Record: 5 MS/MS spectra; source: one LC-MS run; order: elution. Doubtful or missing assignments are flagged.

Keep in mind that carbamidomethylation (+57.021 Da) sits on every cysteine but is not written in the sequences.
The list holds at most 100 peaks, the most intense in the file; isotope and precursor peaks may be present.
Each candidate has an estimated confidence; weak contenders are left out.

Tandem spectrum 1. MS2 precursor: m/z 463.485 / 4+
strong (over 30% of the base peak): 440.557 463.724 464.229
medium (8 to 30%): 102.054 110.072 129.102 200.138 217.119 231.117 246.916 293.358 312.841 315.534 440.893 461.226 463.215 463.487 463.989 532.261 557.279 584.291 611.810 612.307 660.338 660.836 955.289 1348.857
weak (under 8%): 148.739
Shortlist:
  SHVHAPGEEEKVM(+15.99)TRK - 0.60
Peak annotations:
102.054,immonium E
110.072,immonium H
129.102,y1-H2O
231.117,b4++
440.557,y11+++
440.893,y11+++ isotope
461.226,b4
463.487,parent++++
532.261,b5
611.810,y10++
660.338,y11++
660.836,y11++ isotope

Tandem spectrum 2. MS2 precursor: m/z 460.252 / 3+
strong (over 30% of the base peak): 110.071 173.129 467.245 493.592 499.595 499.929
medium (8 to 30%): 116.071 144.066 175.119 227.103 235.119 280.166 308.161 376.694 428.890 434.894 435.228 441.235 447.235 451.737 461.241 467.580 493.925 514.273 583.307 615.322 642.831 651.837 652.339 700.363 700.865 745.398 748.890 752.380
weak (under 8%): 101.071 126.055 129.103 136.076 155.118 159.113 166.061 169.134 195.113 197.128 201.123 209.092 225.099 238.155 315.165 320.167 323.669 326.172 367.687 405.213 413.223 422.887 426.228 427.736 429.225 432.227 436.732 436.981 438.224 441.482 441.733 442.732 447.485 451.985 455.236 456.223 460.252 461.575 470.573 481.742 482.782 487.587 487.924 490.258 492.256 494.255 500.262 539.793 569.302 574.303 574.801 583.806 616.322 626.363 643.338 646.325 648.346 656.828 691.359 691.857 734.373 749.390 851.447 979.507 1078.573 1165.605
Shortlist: no confident match

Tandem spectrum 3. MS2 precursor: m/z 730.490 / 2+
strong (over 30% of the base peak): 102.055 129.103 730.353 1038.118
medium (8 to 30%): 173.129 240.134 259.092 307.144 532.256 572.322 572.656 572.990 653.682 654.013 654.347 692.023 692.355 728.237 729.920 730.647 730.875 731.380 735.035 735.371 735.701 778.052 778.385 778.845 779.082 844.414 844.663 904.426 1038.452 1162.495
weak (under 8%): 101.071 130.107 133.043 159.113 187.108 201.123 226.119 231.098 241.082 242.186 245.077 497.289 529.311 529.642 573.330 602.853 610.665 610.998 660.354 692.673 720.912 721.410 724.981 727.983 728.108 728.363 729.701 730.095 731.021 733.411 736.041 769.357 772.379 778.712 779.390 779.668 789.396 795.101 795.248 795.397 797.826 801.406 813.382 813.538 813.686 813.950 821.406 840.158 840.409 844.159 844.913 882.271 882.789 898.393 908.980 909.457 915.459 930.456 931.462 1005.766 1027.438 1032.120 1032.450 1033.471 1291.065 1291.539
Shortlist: not identified

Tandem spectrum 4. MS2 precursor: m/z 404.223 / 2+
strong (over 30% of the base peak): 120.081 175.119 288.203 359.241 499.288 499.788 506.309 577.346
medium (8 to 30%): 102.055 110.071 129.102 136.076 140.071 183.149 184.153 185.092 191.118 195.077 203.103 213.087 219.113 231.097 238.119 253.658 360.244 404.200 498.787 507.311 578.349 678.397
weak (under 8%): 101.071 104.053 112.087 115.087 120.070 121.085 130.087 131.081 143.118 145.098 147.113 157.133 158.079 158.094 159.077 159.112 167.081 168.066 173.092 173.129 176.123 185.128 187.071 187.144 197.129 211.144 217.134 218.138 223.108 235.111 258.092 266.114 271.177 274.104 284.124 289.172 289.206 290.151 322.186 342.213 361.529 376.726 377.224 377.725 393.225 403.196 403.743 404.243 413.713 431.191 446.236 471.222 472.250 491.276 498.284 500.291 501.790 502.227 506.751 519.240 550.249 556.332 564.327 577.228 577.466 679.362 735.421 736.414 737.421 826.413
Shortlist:
  ETAFAIR - 0.95
Peak annotations:
102.055,a1
112.087,immonium R-NH3
120.081,immonium F
121.085,immonium F isotope
145.098,int TA-CO
157.133,int AI-CO
158.094,y1-NH3
173.092,int TA
175.119,y1
176.123,y1 isotope
185.128,int AI
191.118,int AF-CO
203.103,a2
213.087,b2-H2O
219.113,int AF
231.097,b2
253.658,y4++
271.177,y2-NH3
284.124,b3-H2O
288.203,y2
289.206,y2 isotope
290.151,int AFA
342.213,y3-NH3
359.241,y3
360.244,y3 isotope
431.191,b4-H2O
502.227,b5-H2O
506.309,y4
507.311,y4 isotope
577.346,y5
578.349,y5 isotope
678.397,y6

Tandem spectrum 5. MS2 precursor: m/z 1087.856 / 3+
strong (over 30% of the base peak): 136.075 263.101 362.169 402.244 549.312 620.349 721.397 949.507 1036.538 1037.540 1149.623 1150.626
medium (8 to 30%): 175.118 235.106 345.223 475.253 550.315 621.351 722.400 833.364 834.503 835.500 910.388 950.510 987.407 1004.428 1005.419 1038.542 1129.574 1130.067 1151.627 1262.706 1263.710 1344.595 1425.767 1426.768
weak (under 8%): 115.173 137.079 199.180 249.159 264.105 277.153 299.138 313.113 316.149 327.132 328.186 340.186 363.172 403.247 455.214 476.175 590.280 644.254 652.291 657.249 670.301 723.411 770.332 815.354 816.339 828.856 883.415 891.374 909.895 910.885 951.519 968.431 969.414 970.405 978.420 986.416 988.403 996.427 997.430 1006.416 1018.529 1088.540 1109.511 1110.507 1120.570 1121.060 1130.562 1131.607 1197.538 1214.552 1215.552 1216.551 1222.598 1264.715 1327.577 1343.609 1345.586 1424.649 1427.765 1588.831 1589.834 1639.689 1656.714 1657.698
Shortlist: unidentified

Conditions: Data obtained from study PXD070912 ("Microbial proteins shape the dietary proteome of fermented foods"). Recorded for this sample: material: tempeh; extract: SDS lysate, S-Trap tryptic peptides. The peptides come from proteins digested with trypsin. The instrument was Orbitrap Exploris 480, and the fragmentation method was HCD.